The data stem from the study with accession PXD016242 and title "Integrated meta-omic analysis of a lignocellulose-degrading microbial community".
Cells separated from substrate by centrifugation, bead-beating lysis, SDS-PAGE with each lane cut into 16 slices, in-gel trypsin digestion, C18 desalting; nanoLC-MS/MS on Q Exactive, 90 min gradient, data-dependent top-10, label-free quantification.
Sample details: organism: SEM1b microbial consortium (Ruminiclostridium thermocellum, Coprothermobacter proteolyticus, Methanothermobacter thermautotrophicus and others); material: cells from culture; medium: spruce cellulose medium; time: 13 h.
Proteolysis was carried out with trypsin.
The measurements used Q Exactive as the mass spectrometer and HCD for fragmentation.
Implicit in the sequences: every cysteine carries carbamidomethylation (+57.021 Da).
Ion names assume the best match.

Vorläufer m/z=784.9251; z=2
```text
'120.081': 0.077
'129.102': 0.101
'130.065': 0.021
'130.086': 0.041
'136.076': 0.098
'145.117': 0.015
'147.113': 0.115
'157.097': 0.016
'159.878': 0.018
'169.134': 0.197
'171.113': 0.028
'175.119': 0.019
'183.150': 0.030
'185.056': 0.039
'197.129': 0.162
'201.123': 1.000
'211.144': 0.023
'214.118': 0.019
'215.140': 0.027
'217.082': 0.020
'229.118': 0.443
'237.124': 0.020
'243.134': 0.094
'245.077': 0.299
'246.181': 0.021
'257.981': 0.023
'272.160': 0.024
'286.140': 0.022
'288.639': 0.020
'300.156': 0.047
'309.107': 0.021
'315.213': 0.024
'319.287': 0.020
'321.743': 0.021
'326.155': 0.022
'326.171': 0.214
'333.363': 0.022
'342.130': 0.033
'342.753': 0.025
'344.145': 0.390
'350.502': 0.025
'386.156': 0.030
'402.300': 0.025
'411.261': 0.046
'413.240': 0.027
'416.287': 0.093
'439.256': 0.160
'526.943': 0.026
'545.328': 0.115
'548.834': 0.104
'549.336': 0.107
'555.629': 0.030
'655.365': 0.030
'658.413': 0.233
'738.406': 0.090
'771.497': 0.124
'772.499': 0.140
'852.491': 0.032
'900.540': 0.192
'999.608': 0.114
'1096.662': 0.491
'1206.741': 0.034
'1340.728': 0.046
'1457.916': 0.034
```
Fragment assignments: 147.113 y1 +K, 246.181 y2 +V, 416.287 y4 +GL, 545.328 y5 +E, 658.413 y6 +I, 771.497 y7 +I, 900.540 y8 +E, 999.608 y9 +V, 1096.662 y10 +P, 548.834 y10^2, 1340.728 y12 +DE, 229.118 b2 +DL, 344.145 b3 +D, 129.102 y1-18, 130.086 y1-17, 201.123 a2, 169.134 internal-PV-28, 171.113 internal-GL, 197.129 internal-PV, 215.140 internal-EI-28, 217.082 internal-DE-28, 243.134 internal-EI, 245.077 internal-DE, 300.156 internal-IEG, 326.171 internal-EPV, 342.130 internal-DEP, 413.240 internal-IIEG, 439.256 internal-PVEI, 549.336 y10^2 M+1
Candidate: DLDEPVEIIEGLVK
Probability: 99%
Elemental formula: C70H117N15O25 | Error: +0.7 ppm | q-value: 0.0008 | Protein match: Energy-converting hydrogenase B subunit L EhbL (DNK57_04995, A0A842YP62) | Residues: 70-83 | Taxon: Methanothermobacter thermautotrophicus